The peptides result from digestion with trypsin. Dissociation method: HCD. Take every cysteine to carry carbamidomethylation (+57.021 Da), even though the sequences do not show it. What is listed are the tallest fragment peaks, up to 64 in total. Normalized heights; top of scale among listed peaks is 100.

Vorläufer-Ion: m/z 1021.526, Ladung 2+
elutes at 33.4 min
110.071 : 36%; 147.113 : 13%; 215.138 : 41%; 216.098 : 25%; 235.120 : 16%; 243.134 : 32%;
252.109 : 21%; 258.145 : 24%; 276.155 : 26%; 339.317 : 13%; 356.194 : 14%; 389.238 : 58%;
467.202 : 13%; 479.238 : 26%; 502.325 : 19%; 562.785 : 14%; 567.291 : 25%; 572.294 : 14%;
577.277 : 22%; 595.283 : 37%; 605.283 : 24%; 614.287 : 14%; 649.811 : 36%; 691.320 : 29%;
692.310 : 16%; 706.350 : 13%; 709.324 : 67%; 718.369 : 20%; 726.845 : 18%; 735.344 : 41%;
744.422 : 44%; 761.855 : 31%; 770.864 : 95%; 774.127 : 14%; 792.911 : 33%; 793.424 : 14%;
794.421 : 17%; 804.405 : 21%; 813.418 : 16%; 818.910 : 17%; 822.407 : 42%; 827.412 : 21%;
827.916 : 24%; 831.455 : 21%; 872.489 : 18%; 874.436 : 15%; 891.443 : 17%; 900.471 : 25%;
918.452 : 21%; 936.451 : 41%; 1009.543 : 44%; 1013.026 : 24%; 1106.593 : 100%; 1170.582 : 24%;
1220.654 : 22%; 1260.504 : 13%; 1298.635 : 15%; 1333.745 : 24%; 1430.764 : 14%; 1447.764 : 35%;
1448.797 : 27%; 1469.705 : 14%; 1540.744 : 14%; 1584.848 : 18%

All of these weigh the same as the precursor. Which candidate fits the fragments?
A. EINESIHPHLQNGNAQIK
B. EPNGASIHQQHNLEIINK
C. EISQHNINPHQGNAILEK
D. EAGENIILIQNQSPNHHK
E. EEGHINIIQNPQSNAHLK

EISQHNINPHQGNAILEK, choice C.

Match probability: 0.99
Explained peaks:
110.07 Imm-H
147.11 y1
215.14 a2
216.10 internal SQ
235.12 internal PH
243.13 b2
252.11 internal HN
258.15 y2-H2O
276.16 y2
356.19 internal GNAI
389.24 y3
467.20 internal SQHN
479.24 internal HNIN
502.33 y4
567.29 a5
577.28 b5-H2O
595.28 b5
605.28 internal PHQGNA
649.81 b11++
691.32 b6-H2O
692.31 b6-NH3
709.32 b6
726.85 b13-NH3++
735.34 b13++
744.42 y7
761.86 b14-H2O++
770.86 b14++
792.91 y14++
794.42 a7
804.41 b7-H2O
818.91 b15-NH3++
822.41 b7
827.41 b15++
827.92 b15++ isotope
872.49 y8
891.44 y16-H2O++
900.47 y16++
918.45 b8-H2O
936.45 b8
1009.54 y9
1013.03 prec-NH3++
1106.59 y10
1170.58 b10
1220.65 y11
1298.64 b11
1333.75 y12
1430.76 y13-NH3
1447.76 y13
1469.71 b13
1540.74 b14
1584.85 y14